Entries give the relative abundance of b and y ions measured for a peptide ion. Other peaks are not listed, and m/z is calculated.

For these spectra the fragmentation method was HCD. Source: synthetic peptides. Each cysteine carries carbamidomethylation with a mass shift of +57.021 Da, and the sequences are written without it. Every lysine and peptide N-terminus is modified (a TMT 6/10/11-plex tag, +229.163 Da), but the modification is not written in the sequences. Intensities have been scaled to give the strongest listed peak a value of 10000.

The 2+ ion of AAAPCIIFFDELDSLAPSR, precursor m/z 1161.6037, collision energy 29
[175.119,400] (y1)
[301.207,1801] (b1)
[359.204,1400] (y3)
[372.244,4199] (b2)
[430.241,700] (y4)
[443.282,10000] (b3)
[540.334,300] (b4)
[543.325,200] (y5)
[630.357,5698] (y6)
[700.365,800] (b5)
[745.384,300] (y7)
[813.449,1700] (b6)
[858.468,800] (y8)
[926.533,2200] (b7)
[940.467,500] (y16++)
[987.511,3201] (y9)
[1073.602,1200] (b8)
[1102.537,700] (y10)
[1220.670,500] (b9)
[1249.606,1200] (y11)
[1335.697,2100] (b10)
[1396.674,2500] (y12)
[1464.740,500] (b11)
[1509.758,1700] (y13)
[1577.823,300] (b12)
[1622.842,600] (y14)
[1692.850,2000] (b13)
[1779.882,200] (b14)
[1782.873,400] (y15)
[1879.926,5601] (y16)
[1892.967,200] (b15)
[1950.963,1100] (y17)
[1964.004,700] (b16)

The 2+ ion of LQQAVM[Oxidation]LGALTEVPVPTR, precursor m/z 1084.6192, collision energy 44
[175.119,4299] (y1)
[276.167,200] (y2)
[343.254,10000] (b1)
[373.219,3401] (y3)
[471.313,8799] (b2)
[569.341,4700] (y5)
[599.371,8398] (b3)
[668.409,5801] (y6)
[670.409,8198] (b4)
[769.477,5498] (b5)
[797.452,1600] (y7)
[898.499,1200] (y8)
[916.512,600] (b6)
[1011.583,800] (y9)
[1082.620,700] (y10)
[1086.618,300] (b8)
[1139.642,1801] (y11)
[1252.726,1700] (y12)

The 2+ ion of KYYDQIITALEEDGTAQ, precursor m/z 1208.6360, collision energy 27
[147.076,1300] (y1)
[218.114,1400] (y2)
[319.161,500] (y3)
[376.183,700] (y4)
[491.210,1200] (y5)
[587.428,1100] (b1)
[620.252,1600] (y6)
[742.432,2700] (b8++)
[749.295,1600] (y7)
[750.491,500] (b2)
[777.950,4500] (b9++)
[834.492,3999] (b10++)
[862.379,1500] (y8)
[899.014,5200] (b11++)
[913.555,600] (b3)
[933.416,700] (y9)
[963.535,4199] (b12++)
[1021.048,10000] (b13++)
[1028.582,3799] (b4)
[1034.464,900] (y10)
[1049.559,3401] (b14++)
[1100.083,8101] (b15++)
[1135.601,5498] (b16++)
[1147.548,400] (y11)
[1156.640,800] (b5)
[1269.724,2100] (b6)
[1382.808,2900] (b7)
[1388.690,300] (y13)
[1483.856,1000] (b8)
[1554.893,1100] (b9)
[1667.977,700] (b10)
[1797.020,400] (b11)
[1926.062,100] (b12)

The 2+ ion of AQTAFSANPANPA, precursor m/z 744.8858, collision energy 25
[187.108,10000] (y2)
[301.151,1600] (y3)
[469.241,1801] (y5)
[601.351,1100] (b4)
[748.419,1801] (b5)
[835.451,800] (b6)
[906.488,1801] (b7)
[1020.531,8799] (b8)
[1188.621,1801] (b10)
[1302.664,5000] (b11)

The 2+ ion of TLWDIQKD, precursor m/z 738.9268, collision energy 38
[331.218,7100] (b1)
[444.302,5498] (b2)
[491.303,3301] (y2)
[619.361,3301] (y3)
[630.381,1899] (b3)
[672.408,2000] (b7++)
[732.445,5400] (y4)
[745.408,10000] (b4)
[847.472,2800] (y5)
[858.492,1899] (b5)
[986.551,1700] (b6)
[1033.552,2600] (y6)
[1146.636,1500] (y7)

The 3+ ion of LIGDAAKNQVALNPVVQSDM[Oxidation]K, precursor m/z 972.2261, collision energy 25
[343.254,500] (b1)
[376.276,200] (y1)
[456.338,500] (b2)
[523.311,1600] (y2)
[564.363,200] (b7++)
[574.813,1400] (y8++)
[621.385,100] (b8++)
[628.387,1400] (b4)
[631.834,500] (y9++)
[638.338,300] (y3)
[685.414,1100] (b9++)
[688.376,100] (y10++)
[699.424,100] (b5)
[723.895,100] (y11++)
[725.370,900] (y4)
[734.948,2800] (b10++)
[770.461,2200] (b6)
[827.009,4800] (b12++)
[853.429,1400] (y5)
[884.030,10000] (b13++)
[932.556,500] (b14++)
[952.497,1300] (y6)
[982.091,2100] (b15++)
[1031.625,2400] (b16++)
[1051.566,400] (y7)
[1073.109,200] (y15++)
[1095.654,1400] (b17++)
[1127.719,200] (b7)
[1139.170,300] (b18++)
[1144.146,1899] (y17++)
[1148.618,3899] (y8)
[1196.684,2400] (b19++)
[1201.659,200] (y18++)
[1230.170,800] (y19++)
[1262.661,1801] (y9)
[1270.201,400] (b20++)
[1286.712,600] (y20++)
[1375.745,700] (y10)
[1446.782,700] (y11)
[1539.926,200] (b11)
[1545.851,100] (y12)
[1653.010,300] (b12)
[1767.053,400] (b13)

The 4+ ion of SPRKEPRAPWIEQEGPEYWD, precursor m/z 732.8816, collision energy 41
[134.045,1100] (y1)
[317.202,2100] (b1)
[320.124,4800] (y2)
[352.890,700] (b5+++)
[437.275,500] (b7+++)
[464.311,500] (b4++)
[528.832,6899] (b5++)
[555.331,2800] (b10+++)
[570.356,1000] (b3)
[593.026,2500] (b11+++)
[636.040,9600] (b12+++)
[655.409,2000] (b7++)
[678.727,6001] (b13+++)
[690.927,700] (b8++)
[721.741,5000] (b14+++)
[740.748,10000] (b15+++)
[773.099,1899] (b16+++)
[816.113,2700] (b17+++)
[832.493,1700] (b10++)
[889.036,1100] (b11++)
[953.557,5000] (b12++)
[1017.586,900] (b13++)
[1056.657,2100] (b5)
[1082.107,2200] (b14++)
[1110.618,4600] (b15++)
[1223.666,1400] (b17++)

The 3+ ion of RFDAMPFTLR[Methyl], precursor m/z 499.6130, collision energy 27
[189.135,1500] (y1)
[193.639,100] (b1++)
[302.219,100] (y2)
[324.197,2300] (y5++)
[324.687,10000] (b3++)
[360.206,1200] (b4++)
[403.266,400] (y3)
[425.726,2900] (b5++)
[474.252,400] (b6++)
[547.786,400] (b7++)
[550.335,500] (y4)
[598.310,1000] (b8++)
[647.388,2700] (y5)
[654.852,700] (b9++)
[719.404,100] (b4)
[778.428,300] (y6)
[849.465,2000] (y7)
[850.444,900] (b5)
[947.497,100] (b6)

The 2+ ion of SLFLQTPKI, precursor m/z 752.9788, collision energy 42
[317.202,7598] (b1)
[430.286,7700] (b2)
[489.360,900] (y2)
[577.355,8101] (b3)
[586.413,10000] (y3)
[687.460,2600] (y4)
[690.439,3799] (b4)
[815.519,1000] (y5)
[818.497,3401] (b5)
[919.545,1400] (b6)
[928.603,700] (y6)
[1075.671,400] (y7)
[1188.755,200] (y8)

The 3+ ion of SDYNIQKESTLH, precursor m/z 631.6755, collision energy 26
[156.077,4500] (y1)
[269.161,625] (y2)
[370.208,250] (y3)
[432.229,500] (b2)
[457.241,375] (y4)
[536.303,375] (y7++)
[586.283,250] (y5)
[592.845,250] (y8++)
[595.292,125] (b3)
[654.372,750] (b7++)
[709.335,1125] (b4)
[718.893,1500] (b8++)
[731.399,500] (y10++)
[762.409,1000] (b9++)
[812.933,4624] (b10++)
[822.419,500] (b5)
[869.475,10000] (b11++)
[943.541,375] (y6)
[950.478,250] (b6)
[1071.600,125] (y7)

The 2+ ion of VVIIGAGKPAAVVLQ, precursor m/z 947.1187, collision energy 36
[147.076,200] (y1)
[260.160,200] (y2)
[329.239,8501] (b1)
[428.307,9102] (b2)
[541.391,7998] (b3)
[598.910,6001] (b8++)
[647.437,300] (b9++)
[654.475,3601] (b4)
[682.955,3501] (b10++)
[697.424,300] (y7)
[711.497,1400] (b5)
[718.474,9800] (b11++)
[768.008,10000] (b12++)
[782.534,1100] (b6)
[817.542,6802] (b13++)
[839.555,600] (b7)
[874.084,2400] (b14++)
[1054.682,200] (y8)
[1111.704,400] (y9)
[1182.741,300] (y10)
[1196.813,800] (b8)
[1239.762,900] (y11)
[1352.846,600] (y12)
[1465.930,300] (y13)
[1564.999,300] (y14)

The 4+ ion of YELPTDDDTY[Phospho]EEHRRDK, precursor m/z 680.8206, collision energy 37
[314.193,1000] (y5+++)
[324.206,300] (y3++)
[357.207,600] (y6+++)
[376.276,2500] (y1)
[393.234,1100] (b1)
[400.221,700] (y7+++)
[402.256,300] (y4++)
[470.786,800] (y5++)
[481.231,300] (y8+++)
[491.303,400] (y2)
[514.914,2200] (y9+++)
[522.276,8101] (b2)
[535.307,400] (y6++)
[553.256,1200] (y10+++)
[591.598,1300] (y11+++)
[599.828,500] (y7++)
[629.941,600] (y12+++)
[635.360,10000] (b3)
[647.404,100] (y3)
[695.974,1200] (y14+++)
[721.343,900] (y8++)
[743.993,100] (b15+++)
[771.867,1300] (y9++)
[782.336,300] (b16+++)
[829.380,1000] (y10++)
[833.461,300] (b5)
[886.894,1100] (y11++)
[944.407,900] (y12++)
[948.488,500] (b6)
[994.931,900] (y13++)
[1043.457,400] (y14++)
[1063.515,300] (b7)
[1178.542,400] (b8)

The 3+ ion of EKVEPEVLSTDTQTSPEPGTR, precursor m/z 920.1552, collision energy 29
[175.119,1000] (y1)
[328.672,300] (y6++)
[333.188,200] (y3)
[358.739,500] (b2++)
[359.213,600] (b1)
[408.273,800] (b3++)
[430.241,6499] (y4)
[472.794,5898] (b4++)
[521.321,1100] (b5++)
[585.842,10000] (b6++)
[635.376,8301] (b7++)
[656.336,3000] (y6)
[691.918,5698] (b8++)
[716.471,500] (b2)
[735.434,2100] (b9++)
[743.368,2400] (y7)
[785.958,400] (b10++)
[815.539,700] (b3)
[843.472,2900] (b11++)
[844.416,3601] (y8)
[893.996,700] (b12++)
[944.582,2700] (b4)
[958.025,900] (b13++)
[972.474,1400] (y9)
[1008.549,600] (b14++)
[1052.065,200] (b15++)
[1073.522,3501] (y10)
[1165.112,300] (b17++)
[1170.677,1700] (b6)
[1188.549,2000] (y11)
[1200.626,400] (y20++)
[1269.745,1700] (b7)
[1289.597,2200] (y12)
[1292.673,200] (b20++)
[1376.629,4600] (y13)
[1382.830,900] (b8)
[1469.862,400] (b9)
[1489.713,2100] (y14)
[1588.781,600] (y15)
[1685.936,400] (b11)
[1814.877,1400] (y17)